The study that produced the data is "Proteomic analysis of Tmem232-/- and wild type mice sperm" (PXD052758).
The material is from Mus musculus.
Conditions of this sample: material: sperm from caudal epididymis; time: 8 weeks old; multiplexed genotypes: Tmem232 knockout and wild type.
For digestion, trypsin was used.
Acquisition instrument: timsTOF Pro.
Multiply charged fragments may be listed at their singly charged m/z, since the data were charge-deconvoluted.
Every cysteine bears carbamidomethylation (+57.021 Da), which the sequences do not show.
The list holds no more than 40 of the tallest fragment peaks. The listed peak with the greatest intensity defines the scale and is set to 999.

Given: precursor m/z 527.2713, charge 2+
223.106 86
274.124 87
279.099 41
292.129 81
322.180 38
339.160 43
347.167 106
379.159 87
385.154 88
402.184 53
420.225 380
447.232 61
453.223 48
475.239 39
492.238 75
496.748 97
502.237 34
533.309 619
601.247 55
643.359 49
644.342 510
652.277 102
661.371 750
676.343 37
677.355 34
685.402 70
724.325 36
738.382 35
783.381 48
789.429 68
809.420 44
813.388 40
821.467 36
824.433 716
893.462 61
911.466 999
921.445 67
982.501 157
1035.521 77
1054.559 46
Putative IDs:
  AASYQLCLK, probability 99%
Modified residues: only the fixed ones | Molecular formula: C46H76N12O14S | Monoisotopic mass: 1052.5325 Da | Share of listed intensity explained: 74% | Cleavages seen: 6 of 8 | Protein: PDZ and LIM domain protein 3 (Pdlim3, O70209) | Protein positions: 71-79 | Species: Mus musculus | Measured neutral mass: 1052.528 Da
Peak assignments: int. LC at 274.124, int. YQ at 292.129, int. SYQ at 379.159, y3 at 420.225, y7-H2O++ at 447.232, y4 at 533.309, y5-NH3 at 644.342, y5 at 661.371, y6 at 824.433, y7-H2O at 893.462, y7 at 911.466, y8 at 982.501